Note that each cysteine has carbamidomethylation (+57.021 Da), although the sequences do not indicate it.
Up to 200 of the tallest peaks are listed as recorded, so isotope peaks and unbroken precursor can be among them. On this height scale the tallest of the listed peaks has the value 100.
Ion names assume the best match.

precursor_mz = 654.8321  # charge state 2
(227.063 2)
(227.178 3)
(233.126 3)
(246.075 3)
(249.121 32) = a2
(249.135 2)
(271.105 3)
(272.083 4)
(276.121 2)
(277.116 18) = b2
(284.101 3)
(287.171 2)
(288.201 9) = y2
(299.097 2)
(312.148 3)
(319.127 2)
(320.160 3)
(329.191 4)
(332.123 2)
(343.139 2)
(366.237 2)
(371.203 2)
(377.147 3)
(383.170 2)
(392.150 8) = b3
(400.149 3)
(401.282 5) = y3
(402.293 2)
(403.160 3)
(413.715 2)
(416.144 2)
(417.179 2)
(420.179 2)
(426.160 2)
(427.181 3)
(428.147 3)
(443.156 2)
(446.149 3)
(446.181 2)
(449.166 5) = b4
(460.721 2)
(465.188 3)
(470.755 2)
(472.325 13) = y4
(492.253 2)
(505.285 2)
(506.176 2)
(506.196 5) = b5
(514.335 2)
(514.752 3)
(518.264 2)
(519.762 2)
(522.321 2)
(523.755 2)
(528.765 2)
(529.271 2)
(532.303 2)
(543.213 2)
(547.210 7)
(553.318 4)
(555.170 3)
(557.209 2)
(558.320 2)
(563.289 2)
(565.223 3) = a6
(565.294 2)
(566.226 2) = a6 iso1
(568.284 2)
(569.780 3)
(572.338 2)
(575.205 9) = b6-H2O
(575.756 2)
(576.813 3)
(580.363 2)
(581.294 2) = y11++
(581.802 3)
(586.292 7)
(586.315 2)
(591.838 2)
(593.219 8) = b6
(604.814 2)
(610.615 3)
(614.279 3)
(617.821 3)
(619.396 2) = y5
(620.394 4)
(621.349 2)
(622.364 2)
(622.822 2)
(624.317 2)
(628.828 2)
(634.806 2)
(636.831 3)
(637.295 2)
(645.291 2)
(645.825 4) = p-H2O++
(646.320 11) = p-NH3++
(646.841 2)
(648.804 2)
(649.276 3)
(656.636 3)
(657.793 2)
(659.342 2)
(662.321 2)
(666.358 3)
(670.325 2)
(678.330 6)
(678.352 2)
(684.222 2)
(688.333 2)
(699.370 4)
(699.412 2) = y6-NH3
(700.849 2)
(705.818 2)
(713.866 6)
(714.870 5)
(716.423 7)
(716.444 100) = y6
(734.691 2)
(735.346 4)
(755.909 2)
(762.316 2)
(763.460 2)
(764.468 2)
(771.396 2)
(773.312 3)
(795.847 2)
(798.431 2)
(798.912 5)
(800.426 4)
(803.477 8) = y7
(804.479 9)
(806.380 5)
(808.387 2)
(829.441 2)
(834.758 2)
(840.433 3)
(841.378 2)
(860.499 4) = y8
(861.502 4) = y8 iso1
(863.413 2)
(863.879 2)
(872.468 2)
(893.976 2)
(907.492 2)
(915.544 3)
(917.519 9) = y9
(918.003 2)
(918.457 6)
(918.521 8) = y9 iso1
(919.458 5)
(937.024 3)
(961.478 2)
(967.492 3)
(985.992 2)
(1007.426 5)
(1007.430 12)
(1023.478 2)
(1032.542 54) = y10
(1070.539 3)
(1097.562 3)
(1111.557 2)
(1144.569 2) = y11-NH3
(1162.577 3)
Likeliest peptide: FEDGGSPFALIR
How sure: very strong, 99%
Alternatives: none found
Modified residues: none | Precursor mass error: -1.0 ppm | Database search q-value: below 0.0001 | Protein match: PAS-containing EAL phosphodiesterase (CCNA_01140, A0A0H3C782) | Organism: Caulobacter vibrioides | Measured neutral mass: 1307.650 Da | Residues whose order the peaks leave open: I11-R12

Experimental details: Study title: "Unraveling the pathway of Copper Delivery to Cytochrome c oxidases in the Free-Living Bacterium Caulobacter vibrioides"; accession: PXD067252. Taxonomy: Caulobacter vibrioides NA1000. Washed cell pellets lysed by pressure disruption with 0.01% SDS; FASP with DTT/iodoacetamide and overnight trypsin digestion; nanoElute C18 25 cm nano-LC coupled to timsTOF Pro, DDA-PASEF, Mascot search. The sample: strain: NA1000; material: whole cells. Enzyme used for proteolysis: trypsin. Data acquired on timsTOF Pro.